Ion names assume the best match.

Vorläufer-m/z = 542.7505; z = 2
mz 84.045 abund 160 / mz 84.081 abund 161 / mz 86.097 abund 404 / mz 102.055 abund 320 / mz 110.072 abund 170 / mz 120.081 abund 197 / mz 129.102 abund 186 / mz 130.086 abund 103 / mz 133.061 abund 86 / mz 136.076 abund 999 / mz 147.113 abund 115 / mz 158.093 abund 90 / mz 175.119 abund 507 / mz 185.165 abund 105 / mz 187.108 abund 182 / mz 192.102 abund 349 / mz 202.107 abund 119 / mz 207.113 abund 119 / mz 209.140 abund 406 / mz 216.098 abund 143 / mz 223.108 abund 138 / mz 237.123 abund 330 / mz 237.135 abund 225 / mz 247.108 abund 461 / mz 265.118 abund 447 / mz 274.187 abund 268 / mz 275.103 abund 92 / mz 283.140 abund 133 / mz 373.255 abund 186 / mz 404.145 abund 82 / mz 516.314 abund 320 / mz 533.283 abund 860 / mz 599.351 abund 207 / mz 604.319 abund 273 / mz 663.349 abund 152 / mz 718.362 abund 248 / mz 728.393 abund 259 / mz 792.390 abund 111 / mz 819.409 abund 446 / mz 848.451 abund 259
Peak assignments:
175.119 y1
274.187 y2
373.255 y3
516.314 y4
663.349 y5
792.390 y6
158.093 y1-NH3
599.351 y5-CH4SO
728.393 y6-CH4SO
275.103 b2-H2O
404.145 b3-H2O
102.055 a1
265.118 a2
84.045 imm. E-H2O
136.076 imm. Y
Candidate peptides:
1) EYEM(+15.99)E(+14.02)VVR [90%]
Calculated monoisotopic mass: 1083.4907 Da
Mass error: -3.9 ppm
Explained intensity: 40%
Bonds covered: 6 of 7
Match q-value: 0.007

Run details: Protein digestion was performed with trypsin. Measured on Q Exactive. Fragment peaks have been charge-reduced to 1+ wherever their charge could be determined.